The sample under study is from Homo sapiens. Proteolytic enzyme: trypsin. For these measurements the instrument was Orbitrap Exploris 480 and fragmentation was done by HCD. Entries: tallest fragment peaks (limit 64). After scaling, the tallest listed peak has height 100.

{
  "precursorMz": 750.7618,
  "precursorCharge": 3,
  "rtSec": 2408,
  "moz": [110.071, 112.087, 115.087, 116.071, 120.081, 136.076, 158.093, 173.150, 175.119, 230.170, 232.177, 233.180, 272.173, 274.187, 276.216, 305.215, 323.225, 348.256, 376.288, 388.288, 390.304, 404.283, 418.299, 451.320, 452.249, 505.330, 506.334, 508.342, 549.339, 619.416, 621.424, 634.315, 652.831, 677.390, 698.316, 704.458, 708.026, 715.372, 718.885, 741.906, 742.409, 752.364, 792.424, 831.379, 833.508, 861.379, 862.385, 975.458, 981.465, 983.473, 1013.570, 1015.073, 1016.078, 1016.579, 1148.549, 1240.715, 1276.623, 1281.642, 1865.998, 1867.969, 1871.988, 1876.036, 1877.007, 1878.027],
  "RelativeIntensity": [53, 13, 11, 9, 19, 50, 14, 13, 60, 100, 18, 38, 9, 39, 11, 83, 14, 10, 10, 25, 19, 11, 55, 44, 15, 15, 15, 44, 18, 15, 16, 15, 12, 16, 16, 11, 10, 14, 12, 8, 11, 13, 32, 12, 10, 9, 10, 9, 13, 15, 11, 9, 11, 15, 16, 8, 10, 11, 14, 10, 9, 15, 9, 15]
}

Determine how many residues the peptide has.
The peptide is 11 residues long.

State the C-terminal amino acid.
Lysine (K)

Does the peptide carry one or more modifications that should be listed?
Yes, modified as follows: a TMTpro tag on the N-terminus, a TMTpro tag on K5, oxidation on M8 and a TMTpro tag on K11.

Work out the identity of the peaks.
y1+ +K[TMTpro] = 451.320 | y2+ +G = 508.342 | y3+ +I = 621.424 | b1+ +[TMTpro]-L = 418.299 | b2+ +M = 549.339 | b4+ +QD = 792.424 | b7++ +K[TMTpro]EE = 741.906 | y4-CH4SO+ = 704.458 | y5-CH4SO+ = 833.508 | a1+ = 390.304 | tag ion = 305.215 | b7++ isotope = 742.409

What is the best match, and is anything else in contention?
[TMTpro]-LMQDK[TMTpro]EEM[Oxidation]IGK[TMTpro]
P(correct): 0.99

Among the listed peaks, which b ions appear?
b1, b2, b4 and b7.